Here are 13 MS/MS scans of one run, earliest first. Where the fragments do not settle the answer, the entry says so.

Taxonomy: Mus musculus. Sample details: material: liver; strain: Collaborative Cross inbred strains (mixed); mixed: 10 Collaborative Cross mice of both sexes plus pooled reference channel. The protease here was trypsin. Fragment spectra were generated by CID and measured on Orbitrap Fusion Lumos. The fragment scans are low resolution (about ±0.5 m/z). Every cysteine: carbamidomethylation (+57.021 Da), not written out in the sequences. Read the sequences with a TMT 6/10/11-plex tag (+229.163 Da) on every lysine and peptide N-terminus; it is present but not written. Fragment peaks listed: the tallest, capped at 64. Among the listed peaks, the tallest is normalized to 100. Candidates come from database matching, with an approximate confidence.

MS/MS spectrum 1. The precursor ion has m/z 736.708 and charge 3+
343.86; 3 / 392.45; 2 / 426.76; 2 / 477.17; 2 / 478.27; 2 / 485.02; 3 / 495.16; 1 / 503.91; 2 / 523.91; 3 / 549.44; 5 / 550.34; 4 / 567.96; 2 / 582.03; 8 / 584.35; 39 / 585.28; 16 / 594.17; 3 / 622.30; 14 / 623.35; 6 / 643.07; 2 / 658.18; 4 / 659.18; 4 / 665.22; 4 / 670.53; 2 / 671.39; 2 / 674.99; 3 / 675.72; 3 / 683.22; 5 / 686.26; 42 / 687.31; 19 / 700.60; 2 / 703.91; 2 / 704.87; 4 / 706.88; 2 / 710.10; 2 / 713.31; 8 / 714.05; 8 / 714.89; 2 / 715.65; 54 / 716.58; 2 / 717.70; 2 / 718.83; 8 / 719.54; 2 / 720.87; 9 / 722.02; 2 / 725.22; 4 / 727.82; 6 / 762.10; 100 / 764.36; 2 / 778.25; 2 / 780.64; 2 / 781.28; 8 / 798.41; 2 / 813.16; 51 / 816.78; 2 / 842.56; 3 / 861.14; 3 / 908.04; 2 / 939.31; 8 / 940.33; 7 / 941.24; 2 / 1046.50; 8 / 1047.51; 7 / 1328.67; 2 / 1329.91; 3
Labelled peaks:
- 343.86: b4(2+)
- 478.27: b2
- 523.91: y9(2+)
- 549.44: b3
- 582.03: b9(2+)
- 584.35: y5
- 585.28: y5 isotope
- 622.30: b10-17(2+)
- 686.26: b4
- 687.31: b4 isotope
- 713.31: y13(2+)
- 762.10: y14(2+)
- 813.16: b13(2+)
- 1046.50: y9
- 1328.67: y12
Possible peptides:
  M[Oxidation]TAHPPPGQPYSDPALQR (90%)
PTMs: oxidation on M1 | Elemental formula: C94[13C]4H151N26[15N]O29S

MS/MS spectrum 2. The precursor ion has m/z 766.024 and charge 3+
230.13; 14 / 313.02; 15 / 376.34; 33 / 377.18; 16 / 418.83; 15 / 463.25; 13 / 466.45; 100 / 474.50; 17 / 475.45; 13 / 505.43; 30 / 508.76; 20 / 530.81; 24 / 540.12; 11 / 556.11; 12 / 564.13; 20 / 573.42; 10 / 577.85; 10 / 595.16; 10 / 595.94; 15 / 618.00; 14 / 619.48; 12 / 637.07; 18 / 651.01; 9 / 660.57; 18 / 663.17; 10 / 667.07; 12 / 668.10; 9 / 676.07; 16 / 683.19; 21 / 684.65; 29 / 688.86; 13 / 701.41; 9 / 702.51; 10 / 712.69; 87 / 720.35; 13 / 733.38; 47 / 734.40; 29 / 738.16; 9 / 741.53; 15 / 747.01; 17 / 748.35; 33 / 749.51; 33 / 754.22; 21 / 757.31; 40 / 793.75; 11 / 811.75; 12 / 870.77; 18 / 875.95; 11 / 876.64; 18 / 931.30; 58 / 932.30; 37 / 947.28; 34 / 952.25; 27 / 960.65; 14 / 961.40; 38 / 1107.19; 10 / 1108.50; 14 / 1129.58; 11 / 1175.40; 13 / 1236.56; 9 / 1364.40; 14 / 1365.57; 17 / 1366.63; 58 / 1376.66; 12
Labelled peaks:
- 376.34: y1
- 466.45: y6(2+)
- 530.81: y7(2+)
- 595.16: y8(2+)
- 683.19: b10(2+)
- 931.30: y6
- 932.30: y6 isotope
- 947.28: b7
- 1236.56: b9
- 1365.57: b10
Possible peptides:
  TEESAEACEEPEDDVK (99%)
PTMs: only the fixed ones | Elemental formula: C88[13C]8H152N20[15N]2O40S

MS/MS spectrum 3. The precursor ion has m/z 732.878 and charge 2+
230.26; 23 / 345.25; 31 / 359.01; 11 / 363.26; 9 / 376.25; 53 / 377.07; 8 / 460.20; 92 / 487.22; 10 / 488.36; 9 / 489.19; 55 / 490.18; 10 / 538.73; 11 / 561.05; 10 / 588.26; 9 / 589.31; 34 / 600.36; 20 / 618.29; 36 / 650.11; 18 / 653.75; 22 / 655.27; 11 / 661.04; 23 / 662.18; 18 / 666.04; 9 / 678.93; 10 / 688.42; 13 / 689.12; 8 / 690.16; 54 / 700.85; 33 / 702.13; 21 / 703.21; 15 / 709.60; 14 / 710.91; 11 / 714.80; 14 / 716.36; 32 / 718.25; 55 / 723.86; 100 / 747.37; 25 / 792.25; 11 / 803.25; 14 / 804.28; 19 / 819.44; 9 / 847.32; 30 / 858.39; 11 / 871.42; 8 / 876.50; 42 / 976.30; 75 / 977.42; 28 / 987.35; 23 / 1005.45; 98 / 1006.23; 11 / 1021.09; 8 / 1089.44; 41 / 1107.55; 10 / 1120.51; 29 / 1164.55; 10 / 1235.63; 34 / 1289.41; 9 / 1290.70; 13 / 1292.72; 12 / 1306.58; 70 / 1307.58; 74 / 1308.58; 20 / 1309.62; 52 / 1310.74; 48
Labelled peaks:
- 345.25: b1
- 376.25: y1
- 377.07: y1 isotope
- 460.20: b2
- 489.19: y2
- 490.18: y2 isotope
- 589.31: b3
- 600.36: y3-18
- 618.29: y3
- 718.25: b4
- 723.86: parent-18(2+)
- 747.37: y4
- 847.32: b5
- 858.39: y5-18
- 876.50: y5
- 976.30: b6
- 977.42: b6 isotope
- 1005.45: y6
- 1089.44: b7
- 1120.51: y7
Possible peptides:
  DDEEEELK (99%)
PTMs: only the fixed ones | Elemental formula: C56[13C]8H103N11[15N]2O25

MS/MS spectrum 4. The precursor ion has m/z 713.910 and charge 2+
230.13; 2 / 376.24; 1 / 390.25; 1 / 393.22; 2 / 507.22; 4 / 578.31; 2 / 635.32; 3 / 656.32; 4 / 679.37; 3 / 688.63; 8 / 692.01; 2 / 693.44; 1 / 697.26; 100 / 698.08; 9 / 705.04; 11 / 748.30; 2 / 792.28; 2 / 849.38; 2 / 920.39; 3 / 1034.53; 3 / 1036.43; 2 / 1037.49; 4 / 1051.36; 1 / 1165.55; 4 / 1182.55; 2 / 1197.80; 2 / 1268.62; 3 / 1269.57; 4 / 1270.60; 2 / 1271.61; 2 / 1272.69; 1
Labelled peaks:
- 376.24: y1
- 635.32: y3
- 679.37: b4
- 705.04: parent-18(2+)
- 748.30: y4
- 849.38: y5
Possible peptides:
  YNATLQMK (99%)
PTMs: only the fixed ones | Elemental formula: C58[13C]8H109N13[15N]2O17S

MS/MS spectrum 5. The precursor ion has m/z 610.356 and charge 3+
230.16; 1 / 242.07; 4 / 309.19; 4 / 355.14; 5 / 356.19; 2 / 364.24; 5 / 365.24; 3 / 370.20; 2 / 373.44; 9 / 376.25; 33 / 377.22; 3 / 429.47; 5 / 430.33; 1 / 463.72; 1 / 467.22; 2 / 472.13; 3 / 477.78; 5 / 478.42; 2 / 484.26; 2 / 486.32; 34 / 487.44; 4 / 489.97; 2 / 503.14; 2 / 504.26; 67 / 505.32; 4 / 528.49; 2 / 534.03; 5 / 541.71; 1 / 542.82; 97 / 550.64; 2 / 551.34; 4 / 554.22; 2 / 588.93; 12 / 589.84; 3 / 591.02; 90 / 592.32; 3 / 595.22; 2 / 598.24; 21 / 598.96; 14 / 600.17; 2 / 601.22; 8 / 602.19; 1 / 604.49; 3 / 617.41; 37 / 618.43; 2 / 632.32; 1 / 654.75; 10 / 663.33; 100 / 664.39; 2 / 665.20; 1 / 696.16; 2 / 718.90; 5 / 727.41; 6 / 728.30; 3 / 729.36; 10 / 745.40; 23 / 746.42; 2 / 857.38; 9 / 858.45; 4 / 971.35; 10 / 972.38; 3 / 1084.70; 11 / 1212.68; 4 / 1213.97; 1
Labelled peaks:
- 309.19: y3(2+)
- 373.44: y4(2+)
- 376.25: y1
- 377.22: y1 isotope
- 472.13: b2
- 486.32: b6(2+)
- 504.26: y2
- 505.32: y2 isotope
- 542.82: b7(2+)
- 598.24: b8-18(2+) or b8-17(2+)
- 601.22: b3
- 602.19: b3 isotope
- 617.41: y3
- 618.43: y3 isotope
- 654.75: b9-18(2+) or b9-17(2+)
- 663.33: b9(2+)
- 729.36: b4
- 745.40: y4
- 746.42: y4 isotope
- 857.38: b5
- 971.35: b6
- 972.38: b6 isotope
- 1084.70: b7
- 1212.68: b8
Possible peptides:
  ELEQQNLQLQK (99%)
PTMs: only the fixed ones | Elemental formula: C74[13C]8H139N19[15N]2O25

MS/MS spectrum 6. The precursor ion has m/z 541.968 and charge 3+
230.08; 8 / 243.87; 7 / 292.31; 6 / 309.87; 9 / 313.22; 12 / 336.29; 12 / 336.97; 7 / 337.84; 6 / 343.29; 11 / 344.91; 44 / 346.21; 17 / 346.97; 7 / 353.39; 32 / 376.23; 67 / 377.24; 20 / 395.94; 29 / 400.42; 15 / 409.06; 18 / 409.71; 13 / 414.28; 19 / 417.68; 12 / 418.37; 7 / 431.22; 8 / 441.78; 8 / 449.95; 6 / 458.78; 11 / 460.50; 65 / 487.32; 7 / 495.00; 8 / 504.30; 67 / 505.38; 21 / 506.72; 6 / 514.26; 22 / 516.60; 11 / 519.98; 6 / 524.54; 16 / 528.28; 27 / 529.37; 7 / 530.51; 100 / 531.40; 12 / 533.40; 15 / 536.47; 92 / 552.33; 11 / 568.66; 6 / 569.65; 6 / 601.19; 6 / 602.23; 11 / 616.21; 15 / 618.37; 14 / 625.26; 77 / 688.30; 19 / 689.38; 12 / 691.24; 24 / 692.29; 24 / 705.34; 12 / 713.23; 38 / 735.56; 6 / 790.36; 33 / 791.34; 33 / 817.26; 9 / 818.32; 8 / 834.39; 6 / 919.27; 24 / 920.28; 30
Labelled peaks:
- 309.87: y3(2+)
- 353.39: y4(2+)
- 376.23: y1
- 377.24: y1 isotope
- 395.94: b4(2+)
- 417.68: y5(2+)
- 460.50: b5(2+)
- 504.30: y2
- 601.19: y3-17
- 618.37: y3
- 625.26: b8(2+)
- 691.24: b3
- 705.34: y4
- 790.36: b4
- 834.39: y5
- 919.27: b5
Possible peptides:
  QFWVESNQK (99%)
PTMs: only the fixed ones | Elemental formula: C69[13C]8H116N16[15N]2O20

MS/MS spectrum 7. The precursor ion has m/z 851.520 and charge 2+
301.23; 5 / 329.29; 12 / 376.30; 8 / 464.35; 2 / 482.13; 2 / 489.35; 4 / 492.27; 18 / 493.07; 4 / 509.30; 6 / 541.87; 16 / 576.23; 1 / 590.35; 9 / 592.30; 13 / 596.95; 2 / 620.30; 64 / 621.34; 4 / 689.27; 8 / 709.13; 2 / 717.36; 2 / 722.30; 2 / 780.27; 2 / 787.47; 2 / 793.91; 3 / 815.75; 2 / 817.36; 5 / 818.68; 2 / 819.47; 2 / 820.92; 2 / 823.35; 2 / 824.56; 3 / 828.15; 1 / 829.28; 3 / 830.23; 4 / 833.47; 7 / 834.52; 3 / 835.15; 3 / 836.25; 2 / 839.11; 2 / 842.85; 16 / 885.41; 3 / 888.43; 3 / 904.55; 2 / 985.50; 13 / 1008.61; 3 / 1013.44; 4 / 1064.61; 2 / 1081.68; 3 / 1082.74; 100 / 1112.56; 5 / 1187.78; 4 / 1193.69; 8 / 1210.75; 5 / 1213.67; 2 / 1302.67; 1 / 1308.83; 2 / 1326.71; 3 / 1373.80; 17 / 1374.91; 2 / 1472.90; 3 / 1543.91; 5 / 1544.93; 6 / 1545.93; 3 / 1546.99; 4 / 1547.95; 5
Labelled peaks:
- 301.23: a1
- 329.29: b1
- 376.30: y1
- 464.35: a2
- 489.35: y2
- 492.27: b2
- 493.07: b2 isotope
- 541.87: y8(2+)
- 590.35: y3
- 592.30: a3
- 620.30: b3
- 621.34: b3 isotope
- 717.36: b4
- 817.36: y5
- 885.41: b6
- 888.43: y6
- 985.50: y7
- 1013.44: b7
- 1064.61: y8-18
- 1082.74: y8
- 1112.56: b8
- 1193.69: y9-17
- 1210.75: y9
- 1213.67: b9
- 1326.71: b10
- 1373.80: y10
- 1374.91: y10 isotope
Possible peptides:
  VYQPPAQVTLK (99%)
PTMs: only the fixed ones | Elemental formula: C74[13C]8H134N16[15N]2O20

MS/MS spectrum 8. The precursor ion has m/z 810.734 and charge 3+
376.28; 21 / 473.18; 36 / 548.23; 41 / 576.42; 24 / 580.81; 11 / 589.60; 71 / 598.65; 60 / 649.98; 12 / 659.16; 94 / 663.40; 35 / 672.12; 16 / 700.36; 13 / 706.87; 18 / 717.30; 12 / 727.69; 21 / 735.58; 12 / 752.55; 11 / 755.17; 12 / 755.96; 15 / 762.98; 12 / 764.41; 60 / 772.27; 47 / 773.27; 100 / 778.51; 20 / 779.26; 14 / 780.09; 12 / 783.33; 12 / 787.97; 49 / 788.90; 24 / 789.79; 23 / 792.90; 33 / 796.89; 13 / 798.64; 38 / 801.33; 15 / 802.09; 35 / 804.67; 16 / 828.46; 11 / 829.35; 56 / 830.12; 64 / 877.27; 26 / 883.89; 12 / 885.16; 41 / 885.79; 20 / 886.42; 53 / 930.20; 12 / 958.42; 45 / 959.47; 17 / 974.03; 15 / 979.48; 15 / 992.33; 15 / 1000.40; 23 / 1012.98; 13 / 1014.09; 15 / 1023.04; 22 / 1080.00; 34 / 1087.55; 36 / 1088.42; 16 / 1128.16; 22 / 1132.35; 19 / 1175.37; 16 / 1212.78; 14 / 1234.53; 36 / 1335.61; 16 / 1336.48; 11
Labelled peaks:
- 473.18: y4
- 548.23: b8(2+)
- 598.65: b9(2+)
- 659.16: y5
- 663.40: b10-18(2+)
- 700.36: b5
- 706.87: b11-18(2+)
- 764.41: b12-18(2+)
- 772.27: y6
- 773.27: b12(2+)
- 801.33: y13(2+) or a6
- 804.67: parent-18(3+)
- 829.35: b6
- 830.12: b13(2+)
- 886.42: b14(2+)
- 958.42: b7
- 959.47: b7 isotope
- 979.48: b15(2+)
- 1000.40: y8
- 1014.09: b16-18(2+)
- 1023.04: b16(2+)
- 1080.00: b17(2+)
- 1087.55: y9
- 1088.42: y9 isotope
- 1234.53: y10
- 1335.61: y11
- 1336.48: y11 isotope
Possible peptides:
  AVENGEEHTFSDLIWSNPR (99%)
PTMs: only the fixed ones | Elemental formula: C104[13C]4H161N28[15N]O35

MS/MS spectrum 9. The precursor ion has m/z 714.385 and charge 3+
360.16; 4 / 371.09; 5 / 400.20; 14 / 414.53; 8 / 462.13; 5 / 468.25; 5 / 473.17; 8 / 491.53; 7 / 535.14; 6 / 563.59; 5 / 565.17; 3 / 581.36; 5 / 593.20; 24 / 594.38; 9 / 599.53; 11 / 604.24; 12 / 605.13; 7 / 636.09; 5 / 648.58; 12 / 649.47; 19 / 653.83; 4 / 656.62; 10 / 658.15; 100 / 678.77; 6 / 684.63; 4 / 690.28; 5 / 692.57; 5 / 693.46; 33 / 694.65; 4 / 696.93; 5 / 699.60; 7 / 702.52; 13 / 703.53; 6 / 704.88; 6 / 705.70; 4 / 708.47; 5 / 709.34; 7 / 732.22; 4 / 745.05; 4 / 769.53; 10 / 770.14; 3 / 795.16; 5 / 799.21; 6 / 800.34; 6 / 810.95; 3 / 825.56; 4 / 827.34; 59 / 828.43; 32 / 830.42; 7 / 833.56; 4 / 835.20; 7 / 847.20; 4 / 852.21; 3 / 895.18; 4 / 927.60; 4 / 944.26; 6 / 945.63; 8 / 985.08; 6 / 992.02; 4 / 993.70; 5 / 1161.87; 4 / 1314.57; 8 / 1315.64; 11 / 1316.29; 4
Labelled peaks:
- 360.16: y3
- 473.17: y4
- 593.20: b3
- 594.38: b3 isotope
- 599.53: b9(2+)
- 604.24: y5
- 656.62: b10(2+)
- 658.15: y12(2+)
- 690.28: b4
- 769.53: b12(2+)
- 827.34: b5
- 828.43: b5 isotope
- 830.42: y7
- 1314.57: y12
Possible peptides:
  LSYPHPGTDNLLMLNAR (99%)
PTMs: only the fixed ones | Elemental formula: C92[13C]4H154N25[15N]O27S

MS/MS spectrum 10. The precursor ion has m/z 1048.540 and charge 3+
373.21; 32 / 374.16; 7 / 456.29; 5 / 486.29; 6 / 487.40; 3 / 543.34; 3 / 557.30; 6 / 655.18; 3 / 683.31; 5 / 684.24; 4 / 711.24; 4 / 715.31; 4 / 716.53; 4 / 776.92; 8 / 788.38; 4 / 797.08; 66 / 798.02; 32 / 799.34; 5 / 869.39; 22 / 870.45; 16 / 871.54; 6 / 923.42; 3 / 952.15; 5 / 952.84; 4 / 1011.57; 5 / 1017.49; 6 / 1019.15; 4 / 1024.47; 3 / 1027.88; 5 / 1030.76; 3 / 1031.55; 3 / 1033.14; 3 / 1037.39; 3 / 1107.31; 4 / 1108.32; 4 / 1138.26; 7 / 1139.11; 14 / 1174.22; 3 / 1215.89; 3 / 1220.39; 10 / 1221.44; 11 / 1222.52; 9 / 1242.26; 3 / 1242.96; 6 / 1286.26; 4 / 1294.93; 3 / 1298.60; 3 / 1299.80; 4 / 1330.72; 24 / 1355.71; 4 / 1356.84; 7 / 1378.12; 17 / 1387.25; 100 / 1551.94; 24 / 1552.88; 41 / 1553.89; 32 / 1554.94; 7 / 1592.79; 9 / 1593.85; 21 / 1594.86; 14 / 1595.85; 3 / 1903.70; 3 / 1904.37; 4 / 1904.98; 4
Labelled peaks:
- 373.21: y3
- 374.16: y3 isotope
- 456.29: b2
- 486.29: y4
- 543.34: b3
- 557.30: y5
- 715.31: y7
- 776.92: b15(2+)
- 797.08: y16(2+)
- 869.39: b7
- 923.42: y19(2+)
- 952.15: y20(2+)
- 1017.49: y21(2+)
- 1138.26: y24(2+)
- 1298.60: b12
- 1355.71: b13
- 1551.94: b15
- 1592.79: y16
Possible peptides:
  LISPASAPGSMGGPVPGNNSSSSFSAAIPTR (90%)
PTMs: only the fixed ones | Elemental formula: C132[13C]4H220N37[15N]O45S

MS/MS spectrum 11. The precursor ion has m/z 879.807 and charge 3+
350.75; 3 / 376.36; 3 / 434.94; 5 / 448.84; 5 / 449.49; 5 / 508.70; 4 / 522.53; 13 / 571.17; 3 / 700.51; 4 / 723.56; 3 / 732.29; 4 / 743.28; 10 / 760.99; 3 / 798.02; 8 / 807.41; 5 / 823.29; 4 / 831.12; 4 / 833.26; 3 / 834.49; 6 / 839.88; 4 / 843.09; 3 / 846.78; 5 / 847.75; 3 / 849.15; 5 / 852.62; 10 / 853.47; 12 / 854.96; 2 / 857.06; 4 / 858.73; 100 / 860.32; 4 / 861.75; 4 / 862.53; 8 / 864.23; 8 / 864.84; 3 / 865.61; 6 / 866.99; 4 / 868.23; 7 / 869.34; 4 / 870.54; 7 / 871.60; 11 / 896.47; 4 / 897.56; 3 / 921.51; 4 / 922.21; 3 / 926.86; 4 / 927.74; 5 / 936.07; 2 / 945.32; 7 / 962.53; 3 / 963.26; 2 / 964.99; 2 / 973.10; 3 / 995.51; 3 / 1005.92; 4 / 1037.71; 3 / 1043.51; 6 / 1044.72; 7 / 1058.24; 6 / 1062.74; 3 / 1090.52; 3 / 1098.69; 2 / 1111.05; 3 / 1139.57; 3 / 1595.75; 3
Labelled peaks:
- 522.53: b5(2+)
- 700.51: b2
- 743.28: b9(2+)
- 798.02: y13(2+)
- 862.53: y14-18(2+)
- 871.60: y14(2+)
Possible peptides:
  KLPVFPTQDEEVM[Oxidation]MLTER (65%)
  KLPVFPTQDEEVMM[Oxidation]LTER (35%)

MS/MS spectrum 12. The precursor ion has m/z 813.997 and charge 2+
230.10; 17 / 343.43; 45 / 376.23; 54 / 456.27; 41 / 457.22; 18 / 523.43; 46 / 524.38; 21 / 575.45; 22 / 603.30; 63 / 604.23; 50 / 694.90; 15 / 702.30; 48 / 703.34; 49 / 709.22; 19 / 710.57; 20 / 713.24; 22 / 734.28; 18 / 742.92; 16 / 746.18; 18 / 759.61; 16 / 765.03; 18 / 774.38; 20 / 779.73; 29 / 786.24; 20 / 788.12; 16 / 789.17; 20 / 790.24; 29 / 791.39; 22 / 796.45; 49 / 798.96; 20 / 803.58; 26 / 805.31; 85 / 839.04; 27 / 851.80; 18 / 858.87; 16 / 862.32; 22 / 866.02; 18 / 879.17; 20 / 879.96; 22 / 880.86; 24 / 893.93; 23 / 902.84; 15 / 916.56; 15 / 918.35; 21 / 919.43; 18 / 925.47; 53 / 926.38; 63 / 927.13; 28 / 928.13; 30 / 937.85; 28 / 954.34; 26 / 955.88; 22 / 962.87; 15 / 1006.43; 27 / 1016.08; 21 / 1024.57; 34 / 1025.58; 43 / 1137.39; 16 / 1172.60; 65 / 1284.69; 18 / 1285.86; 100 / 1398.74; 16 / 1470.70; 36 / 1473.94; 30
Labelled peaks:
- 376.23: y1
- 456.27: b2
- 523.43: y2
- 524.38: y2 isotope
- 575.45: a3
- 603.30: b3
- 702.30: b4
- 805.31: parent-18(2+)
- 925.47: y6
- 1024.57: y7
- 1284.69: y9
Possible peptides:
  ILFVSESVFK (99%)
PTMs: only the fixed ones | Elemental formula: C73[13C]8H129N13[15N]2O19

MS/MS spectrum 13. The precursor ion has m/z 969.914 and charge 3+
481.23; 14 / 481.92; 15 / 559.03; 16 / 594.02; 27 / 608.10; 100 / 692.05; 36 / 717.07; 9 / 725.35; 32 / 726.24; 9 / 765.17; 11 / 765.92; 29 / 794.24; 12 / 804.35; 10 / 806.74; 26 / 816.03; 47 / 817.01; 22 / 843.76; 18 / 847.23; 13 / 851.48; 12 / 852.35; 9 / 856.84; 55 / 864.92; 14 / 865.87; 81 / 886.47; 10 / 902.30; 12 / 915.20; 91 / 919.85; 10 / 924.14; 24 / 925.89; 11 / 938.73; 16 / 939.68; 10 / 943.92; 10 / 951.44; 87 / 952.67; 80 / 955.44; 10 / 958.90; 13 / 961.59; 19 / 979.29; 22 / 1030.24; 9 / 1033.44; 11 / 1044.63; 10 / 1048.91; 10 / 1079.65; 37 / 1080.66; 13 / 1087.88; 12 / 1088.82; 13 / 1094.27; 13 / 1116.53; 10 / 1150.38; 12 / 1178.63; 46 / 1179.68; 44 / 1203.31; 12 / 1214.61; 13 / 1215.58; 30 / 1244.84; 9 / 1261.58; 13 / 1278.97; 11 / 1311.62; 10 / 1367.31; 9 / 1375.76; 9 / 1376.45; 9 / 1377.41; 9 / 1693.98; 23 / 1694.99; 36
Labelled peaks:
- 481.23: b5(2+)
- 608.10: b8(2+)
- 692.05: b10(2+)
- 725.35: y7
- 726.24: y7 isotope
- 816.03: b12(2+)
- 865.87: b13(2+)
- 915.20: b14(2+)
- 925.89: y18(2+)
- 951.44: y9
- 961.59: b5
- 979.29: b15(2+)
- 1079.65: y10
- 1080.66: y10 isotope
- 1178.63: y11
- 1214.61: b8
- 1261.58: b21(2+)
- 1311.62: y23(2+) or b9
- 1367.31: b23(2+)
- 1693.98: y16
Possible peptides:
  GGIFKPGVPAFTVVQPEGPLAVLR (99%)
PTMs: only the fixed ones | Elemental formula: C132[13C]8H225N31[15N]2O33